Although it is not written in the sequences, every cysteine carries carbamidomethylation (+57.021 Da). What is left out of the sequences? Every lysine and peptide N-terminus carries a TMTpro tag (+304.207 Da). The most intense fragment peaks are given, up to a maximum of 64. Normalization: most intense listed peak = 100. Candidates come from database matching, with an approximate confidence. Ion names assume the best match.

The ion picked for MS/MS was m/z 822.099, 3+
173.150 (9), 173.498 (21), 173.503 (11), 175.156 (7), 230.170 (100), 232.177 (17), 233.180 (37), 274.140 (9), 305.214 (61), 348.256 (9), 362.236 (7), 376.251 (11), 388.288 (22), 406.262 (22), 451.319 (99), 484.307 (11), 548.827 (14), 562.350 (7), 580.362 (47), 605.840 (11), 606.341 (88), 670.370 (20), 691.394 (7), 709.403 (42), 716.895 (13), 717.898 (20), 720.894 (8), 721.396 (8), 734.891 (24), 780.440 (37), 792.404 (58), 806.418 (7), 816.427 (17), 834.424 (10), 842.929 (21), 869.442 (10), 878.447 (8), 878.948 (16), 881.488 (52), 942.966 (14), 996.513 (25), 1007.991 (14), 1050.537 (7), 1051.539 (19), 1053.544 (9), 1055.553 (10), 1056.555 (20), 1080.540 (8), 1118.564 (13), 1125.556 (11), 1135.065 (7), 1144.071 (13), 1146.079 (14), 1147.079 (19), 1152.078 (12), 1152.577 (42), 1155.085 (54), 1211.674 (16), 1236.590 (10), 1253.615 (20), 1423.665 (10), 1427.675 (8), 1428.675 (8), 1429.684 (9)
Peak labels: 305.214 [cleaved tag]; 406.262 [b1]; 451.319 [y1]; 484.307 [b3^2]; 548.827 [b4^2]; 562.350 [y2-18]; 580.362 [y2]; 606.341 [b5^2]; 670.370 [b6^2]; 691.394 [y3-18]; 709.403 [y3]; 734.891 [b7^2]; 780.440 [y4]; 792.404 [b8^2]; 806.418 [int KEED]; 816.427 [precursor-17^3]; 842.929 [b9^2]; 869.442 [b10-18^2]; 878.447 [b10^2]; 878.948 [b10^2 isotope]; 881.488 [y5]; 942.966 [b11^2]; 996.513 [y6]; 1125.556 [y7]; 1211.674 [b5]; 1236.590 [y8-17]; 1253.615 [y8]
Peptide candidates:
1. TKEEDQEDTAEEK | very high, 99%
Formula: C85[13C]21H173N19[15N]6O40; Monoisotopic mass: 2463.2798 Da; Bonds covered: 11 of 12; Protein match: Vacuolar protein sorting 13 homolog C (Vps13c, A0A8I5ZMR7); Position in protein: 2195-2207; Protein's organism: Rattus norvegicus; Measured neutral mass: 2463.275 Da

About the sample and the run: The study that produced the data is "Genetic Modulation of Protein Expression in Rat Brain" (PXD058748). Organism: Rattus norvegicus. Conditions of this sample: material: whole brain. The enzyme used for digestion was trypsin. The mass spectrometer used was Orbitrap Fusion, with HCD as the fragmentation method.